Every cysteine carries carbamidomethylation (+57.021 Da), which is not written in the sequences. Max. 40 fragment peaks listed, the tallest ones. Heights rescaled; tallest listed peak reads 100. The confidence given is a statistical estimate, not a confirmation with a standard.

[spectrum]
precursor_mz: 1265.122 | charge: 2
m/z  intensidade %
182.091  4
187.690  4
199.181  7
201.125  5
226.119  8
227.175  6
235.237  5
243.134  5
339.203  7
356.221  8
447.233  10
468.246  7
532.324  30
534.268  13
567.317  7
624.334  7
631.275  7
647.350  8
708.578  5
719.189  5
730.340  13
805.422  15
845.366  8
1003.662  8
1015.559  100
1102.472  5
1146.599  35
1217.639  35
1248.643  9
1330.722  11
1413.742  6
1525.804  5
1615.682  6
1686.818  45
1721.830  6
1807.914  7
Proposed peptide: LIEFGFTDEM[Oxidation]IAMPISALSGGWK (prob. 99%)
Theoretical neutral mass: 2528.2331 Da
Bonds covered: 11 of 22
Organism: Saccharomyces cerevisiae
Order not fixed by the main ion series: F4-T7, D8-M10, P14-I15, S16-A17, G20-K23
Assignments: 447.233 [y4]; 534.268 [y5]; 647.350 [y6]; 805.422 [y8]; 1015.559 [y10]; 1146.599 [y11]; 1217.639 [y12]; 1330.722 [y13]; 1721.830 [y16]; 227.175 [b2]; 356.221 [b3]; 199.181 [a2]; 201.125 [int(IS)]; 243.134 [int(IE)]

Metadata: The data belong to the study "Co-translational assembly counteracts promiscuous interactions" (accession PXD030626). Origin (species): Saccharomyces cerevisiae. Sample details: material: affinity pull-down eluate. The protease used was trypsin. The measurements were made on Orbitrap Fusion Lumos. Fragment m/z values are singly charged equivalents where a charge could be assigned, and as recorded otherwise.